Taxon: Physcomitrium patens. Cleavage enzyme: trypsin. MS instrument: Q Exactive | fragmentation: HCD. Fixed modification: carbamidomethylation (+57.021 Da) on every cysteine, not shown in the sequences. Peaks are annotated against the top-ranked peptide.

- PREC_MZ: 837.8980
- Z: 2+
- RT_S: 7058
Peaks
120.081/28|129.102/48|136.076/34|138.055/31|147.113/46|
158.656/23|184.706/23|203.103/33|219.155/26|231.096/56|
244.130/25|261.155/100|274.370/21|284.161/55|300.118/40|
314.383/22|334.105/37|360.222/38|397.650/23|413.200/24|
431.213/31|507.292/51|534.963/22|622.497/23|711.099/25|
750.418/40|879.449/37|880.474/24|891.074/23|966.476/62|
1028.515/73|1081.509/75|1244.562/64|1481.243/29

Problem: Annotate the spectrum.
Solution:
  147.113 y1 +K
  261.155 y2 +N
  360.222 y3 +V
  507.292 y4 +F
  750.418 y7 +GSV
  879.449 y8 +E
  966.476 y9 +S
  1081.509 y10 +D
  1244.562 y11 +Y
  431.213 b4
  129.102 y1-H2O
  244.130 y2-NH3
  284.161 b3-H2O
  413.200 b4-H2O
  203.103 int(TE-CO)
  231.096 int(TE)
  120.081 immonium F
  136.076 immonium Y

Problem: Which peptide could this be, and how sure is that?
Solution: {"LSTEYDSEGSVFVNK": "99%"}

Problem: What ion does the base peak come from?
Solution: Peak m/z 261.155 -> y2: the last 2 residues (NK), charge 1+.